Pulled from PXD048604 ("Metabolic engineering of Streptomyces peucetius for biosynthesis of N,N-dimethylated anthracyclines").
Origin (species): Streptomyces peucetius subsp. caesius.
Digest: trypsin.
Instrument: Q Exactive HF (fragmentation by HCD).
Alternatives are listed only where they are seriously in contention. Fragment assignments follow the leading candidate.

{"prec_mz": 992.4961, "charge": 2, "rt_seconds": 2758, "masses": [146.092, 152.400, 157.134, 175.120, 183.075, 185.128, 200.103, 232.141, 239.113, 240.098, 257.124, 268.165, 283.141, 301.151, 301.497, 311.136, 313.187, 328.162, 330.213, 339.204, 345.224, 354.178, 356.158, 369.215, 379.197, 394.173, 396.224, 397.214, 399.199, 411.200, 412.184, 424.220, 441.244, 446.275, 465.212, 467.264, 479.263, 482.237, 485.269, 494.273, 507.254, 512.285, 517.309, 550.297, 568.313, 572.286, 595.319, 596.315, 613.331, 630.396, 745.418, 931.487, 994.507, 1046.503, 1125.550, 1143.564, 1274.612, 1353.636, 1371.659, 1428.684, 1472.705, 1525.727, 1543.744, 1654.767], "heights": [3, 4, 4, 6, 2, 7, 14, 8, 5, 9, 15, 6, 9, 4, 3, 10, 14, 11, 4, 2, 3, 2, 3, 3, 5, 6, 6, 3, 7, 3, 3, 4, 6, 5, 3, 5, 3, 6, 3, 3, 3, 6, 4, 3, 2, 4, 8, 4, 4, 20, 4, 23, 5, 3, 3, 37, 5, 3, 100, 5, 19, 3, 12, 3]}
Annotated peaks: 175.120 is y1; 232.141 is y2; 345.224 is y3; 446.275 is y4; 517.309 is y5; 630.396 is y6; 745.418 is y7; 931.487 is y9; 1046.503 is y10; 1143.564 is y11; 572.286 is y11++; 1274.612 is y12; 1371.659 is y13; 1472.705 is y14; 1543.744 is y15; 185.128 is b2; 313.187 is b3; 441.244 is b4; 512.285 is b5; 613.331 is b6; 1125.550 is y11-H2O; 1353.636 is y13-H2O; 1525.727 is y15-H2O; 1654.767 is y16-NH3; 424.220 is b4-NH3; 494.273 is b5-H2O; 595.319 is b6-H2O; 157.134 is a2; 200.103 is internal AQ; 257.124 is internal QQ; 283.141 is internal QAT-H2O; 301.151 is internal QAT; 328.162 is internal AQQ; 399.199 is internal AQQA
What it could be:
1. IAQQATPMPDGEDLATLGR	99%
Mods: none
Formula: C83H138N24O30S
Intensity explained: 76%
Backbone bonds with an ion: 16 of 18
Protein match: Precorrin-4 C(11)-methyltransferase (cobM, A0ABY6I4G3)
Location: 138-156
Neutral mass: 1982.978 Da
Order not shown by the fragments: I1-A2, G11-E12